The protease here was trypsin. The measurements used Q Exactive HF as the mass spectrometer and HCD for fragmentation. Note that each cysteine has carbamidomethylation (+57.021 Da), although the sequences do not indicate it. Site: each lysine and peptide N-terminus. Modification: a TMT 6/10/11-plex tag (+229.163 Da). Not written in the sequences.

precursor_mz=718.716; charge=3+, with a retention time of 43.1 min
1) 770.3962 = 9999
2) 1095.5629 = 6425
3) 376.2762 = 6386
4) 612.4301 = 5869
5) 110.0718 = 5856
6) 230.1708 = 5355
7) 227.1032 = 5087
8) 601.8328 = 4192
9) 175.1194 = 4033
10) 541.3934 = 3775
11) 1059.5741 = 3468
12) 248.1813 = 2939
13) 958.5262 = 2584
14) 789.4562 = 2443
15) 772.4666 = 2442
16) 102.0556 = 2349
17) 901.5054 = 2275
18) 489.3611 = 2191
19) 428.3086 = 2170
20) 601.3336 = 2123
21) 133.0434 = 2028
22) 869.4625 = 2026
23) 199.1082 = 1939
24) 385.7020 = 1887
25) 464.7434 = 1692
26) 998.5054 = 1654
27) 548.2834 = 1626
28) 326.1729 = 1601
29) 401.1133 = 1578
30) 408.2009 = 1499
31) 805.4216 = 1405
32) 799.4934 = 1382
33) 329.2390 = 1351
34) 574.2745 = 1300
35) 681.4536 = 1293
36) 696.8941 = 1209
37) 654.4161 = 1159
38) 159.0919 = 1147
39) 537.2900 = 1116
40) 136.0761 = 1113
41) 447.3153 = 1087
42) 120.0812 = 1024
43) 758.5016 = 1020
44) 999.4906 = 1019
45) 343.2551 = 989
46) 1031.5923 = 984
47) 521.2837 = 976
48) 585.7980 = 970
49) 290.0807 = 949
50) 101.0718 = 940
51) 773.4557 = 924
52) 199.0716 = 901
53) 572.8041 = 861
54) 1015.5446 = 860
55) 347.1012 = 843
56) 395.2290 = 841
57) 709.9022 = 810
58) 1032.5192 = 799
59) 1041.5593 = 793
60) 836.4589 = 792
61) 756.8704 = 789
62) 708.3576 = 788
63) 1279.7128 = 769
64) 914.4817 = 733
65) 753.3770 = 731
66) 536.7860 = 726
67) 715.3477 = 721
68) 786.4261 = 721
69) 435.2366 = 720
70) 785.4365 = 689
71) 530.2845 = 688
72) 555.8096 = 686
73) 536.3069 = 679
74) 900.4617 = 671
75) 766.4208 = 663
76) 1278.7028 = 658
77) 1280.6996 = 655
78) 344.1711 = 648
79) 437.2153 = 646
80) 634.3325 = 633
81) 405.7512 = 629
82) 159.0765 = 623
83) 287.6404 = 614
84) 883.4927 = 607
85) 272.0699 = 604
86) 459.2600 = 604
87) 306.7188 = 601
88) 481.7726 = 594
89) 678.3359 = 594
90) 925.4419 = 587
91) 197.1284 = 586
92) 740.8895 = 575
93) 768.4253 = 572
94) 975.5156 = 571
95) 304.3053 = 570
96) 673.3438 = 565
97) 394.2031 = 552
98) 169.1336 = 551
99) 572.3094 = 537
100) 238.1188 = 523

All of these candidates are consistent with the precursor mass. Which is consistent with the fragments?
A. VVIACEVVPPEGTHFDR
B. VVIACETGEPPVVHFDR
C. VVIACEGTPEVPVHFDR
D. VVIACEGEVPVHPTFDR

Candidate C, VVIACEGTPEVPVHFDR.

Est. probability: 99%
Peak labels: y1 175.1194, y3 437.2153, y4 574.2745, y4++ 287.6404, y5 673.3438, y6 770.3962, y6++ 385.7020, y7 869.4625, y7++ 435.2366, y8 998.5054, y9 1095.5629, y9++ 548.2834, b1 329.2390, b2 428.3086, b3 541.3934, b4 612.4301, b5 772.4666, b6 901.5054, b7 958.5262, b8 1059.5741, y6-NH3 753.3770, b6-H2O 883.4927, b8-H2O 1041.5593, internal-GT 159.0765, internal-VP-CO 169.1336, internal-VP 197.1284, internal-TP 199.1082, internal-PE 227.1032, internal-CE-H2O 272.0699, internal-CE 290.0807, internal-PEV 326.1729, internal-CEG 347.1012, imm E 102.0556, imm H 110.0718, imm F 120.0812, imm C(cam) 133.0434, intact tag 230.1708